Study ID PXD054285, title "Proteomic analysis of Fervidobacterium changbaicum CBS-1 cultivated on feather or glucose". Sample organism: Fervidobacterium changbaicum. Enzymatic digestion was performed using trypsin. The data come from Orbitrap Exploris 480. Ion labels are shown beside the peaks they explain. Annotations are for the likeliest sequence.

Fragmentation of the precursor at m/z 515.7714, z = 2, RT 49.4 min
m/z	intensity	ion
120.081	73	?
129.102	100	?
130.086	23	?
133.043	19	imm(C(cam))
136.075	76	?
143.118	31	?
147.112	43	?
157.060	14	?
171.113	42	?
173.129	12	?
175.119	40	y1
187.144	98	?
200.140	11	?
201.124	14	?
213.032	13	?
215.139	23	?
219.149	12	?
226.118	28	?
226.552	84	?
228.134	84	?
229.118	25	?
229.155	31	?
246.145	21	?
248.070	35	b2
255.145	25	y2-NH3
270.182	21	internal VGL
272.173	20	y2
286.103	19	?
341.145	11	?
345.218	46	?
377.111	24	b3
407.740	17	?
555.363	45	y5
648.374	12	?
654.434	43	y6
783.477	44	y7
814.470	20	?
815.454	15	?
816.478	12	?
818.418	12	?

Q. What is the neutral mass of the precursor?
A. 1029.528 Da, i.e. (m/z − 1.00728) × 2.

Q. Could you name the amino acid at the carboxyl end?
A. Arginine (R).

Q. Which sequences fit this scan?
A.
#1 SC[Carbamidomethyl]EVGLLPR	firm, 99%

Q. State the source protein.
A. Polyribonucleotide nucleotidyltransferase (pnp, A0ABX5QTR9), residues 334 to 342.

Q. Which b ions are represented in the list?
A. b2 and b3.